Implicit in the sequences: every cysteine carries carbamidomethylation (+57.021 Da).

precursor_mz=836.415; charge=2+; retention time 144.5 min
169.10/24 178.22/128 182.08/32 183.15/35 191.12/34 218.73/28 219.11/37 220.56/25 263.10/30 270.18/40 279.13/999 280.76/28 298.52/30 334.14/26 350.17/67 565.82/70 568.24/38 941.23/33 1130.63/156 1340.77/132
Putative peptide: FDSFADASVLGVLAPY
Assignment confidence: 90%
Mods: none
Molecular formula: C79H114N16O24
Monoisotopic mass: 1670.8192 Da
Intensity explained: 67%
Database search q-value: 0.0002
Source protein: Retinol-binding protein 3 (RBP3, P10745)
Residues: 444-459
Precursor neutral mass: 1670.815 Da
Stretches of unproven order: F1-D2, S3-A5, D6-L13
Fragment assignments:
mz,ion
169.10,int(AP)
182.08,y1
191.12,int(FA-CO)
219.11,int(FA)
263.10,b2
270.18,int(VLG)
279.13,y2
334.14,int(FAD)
350.17,y3
568.24,b5

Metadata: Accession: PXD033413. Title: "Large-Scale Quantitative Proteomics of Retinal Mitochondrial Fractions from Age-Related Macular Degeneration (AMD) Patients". The sample was prepared from Homo sapiens. Sample details: material: retinal pigment epithelium, organelle-enriched fraction; clinical group: early AMD (Minnesota Grading System stage 2). The proteins were cleaved with trypsin. Instrument | Orbitrap Fusion Lumos.